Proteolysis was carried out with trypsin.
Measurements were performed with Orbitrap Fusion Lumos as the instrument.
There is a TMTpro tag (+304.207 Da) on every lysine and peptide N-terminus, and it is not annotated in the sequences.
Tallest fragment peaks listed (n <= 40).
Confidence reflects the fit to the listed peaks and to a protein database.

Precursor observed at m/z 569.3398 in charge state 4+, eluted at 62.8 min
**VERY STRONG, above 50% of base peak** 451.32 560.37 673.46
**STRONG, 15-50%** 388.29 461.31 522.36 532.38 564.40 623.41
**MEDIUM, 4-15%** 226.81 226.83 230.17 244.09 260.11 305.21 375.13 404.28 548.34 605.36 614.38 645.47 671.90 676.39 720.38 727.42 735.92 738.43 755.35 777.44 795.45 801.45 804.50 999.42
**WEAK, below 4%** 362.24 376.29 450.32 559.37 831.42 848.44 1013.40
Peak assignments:
y1 +K	451.32
y2 +A	522.36
y3 +T	623.41
y4 +D	738.43
y5 +G	795.45
y6++ +K	614.38
y7++ +D	671.90
y8++ +Q	735.92
y9++ +M	801.45
b1 +V	404.28
b2 +G	461.31
b3 +V	560.37
b4 +I	673.46
b5 +M	804.50
y5-H2O	777.44
y8-NH3++	727.42
a1	376.29
a3	532.38
a4	645.47
internal-QD	244.09
internal-MQ	260.11
internal-MQD	375.13
internal-DK	548.34
internal-DKG	605.36
internal-QDK	676.39
internal-DKGD	720.38
intact tag	305.21
Top hit: VGVIMQDKGDTAK
Conf.: confident, 99%
Alternative assignments: n/a
Modifications: only the fixed ones | Chemical formula: C81[13C]21H175N19[15N]6O29S | Precursor error: +2.9 ppm | Bond coverage: 12 of 12 | Neutral mass: 2273.330 Da | Order taken from the database: none